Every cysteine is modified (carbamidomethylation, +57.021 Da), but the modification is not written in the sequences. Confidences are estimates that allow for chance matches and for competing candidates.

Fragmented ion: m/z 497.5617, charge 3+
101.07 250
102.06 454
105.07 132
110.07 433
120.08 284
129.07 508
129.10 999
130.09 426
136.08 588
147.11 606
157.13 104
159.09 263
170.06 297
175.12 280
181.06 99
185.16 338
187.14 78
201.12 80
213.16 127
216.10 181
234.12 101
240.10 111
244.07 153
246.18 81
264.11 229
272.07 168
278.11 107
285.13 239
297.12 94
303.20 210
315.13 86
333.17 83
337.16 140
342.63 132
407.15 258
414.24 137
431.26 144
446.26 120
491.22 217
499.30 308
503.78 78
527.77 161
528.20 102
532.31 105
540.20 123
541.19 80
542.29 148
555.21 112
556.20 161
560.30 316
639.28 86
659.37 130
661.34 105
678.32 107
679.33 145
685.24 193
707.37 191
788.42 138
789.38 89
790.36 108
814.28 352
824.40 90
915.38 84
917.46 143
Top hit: QCFHEEVEQGVK isolated at M+1
Estimated confidence: very likely
Calculated monoisotopic mass: 1488.6667 Da
Explained intensity: 55%
Bond coverage: 9 of 11
Protein: Transmembrane emp24 domain-containing protein 3 (TMED3, Q9Y3Q3)
Location: 39-50
Protein's organism: Homo sapiens
Precursor neutral mass: 1489.663 Da (M+1 peak)
Annotation:
a1 101.07
Imm-E 102.06
Imm-H 110.07
Imm-F 120.08
y1-H2O 129.10
y1-NH3 130.09
y1 147.11
y2 246.18
b2-NH3 272.07
b4-H2O++ 278.11
internal FH 285.13
internal EQG-H2O 297.12
y3 303.20
internal EQG 315.13
b5-H2O++ 342.63
b6-H2O++ 407.15
y4-NH3 414.24
y4 431.26
precursor-H2O+++ 491.22
y9++ 527.77
y5-H2O 542.29
b4-H2O 555.21
b4-NH3 556.20
y5 560.30
y6 659.37
b5-NH3 685.24
y7 788.42
b6-NH3 814.28
y8 917.46

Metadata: The biological material was derived from Homo sapiens. Sample conditions: strain: primary erythroid progenitor (CFU-E) cells; material: whole cell lysate; clinical group: healthy donor; treatment: unstimulated, growth factor deprived; method: label-free LC-MS/MS, Q Exactive. Proteolysis was carried out with trypsin. Dissociation method: HCD.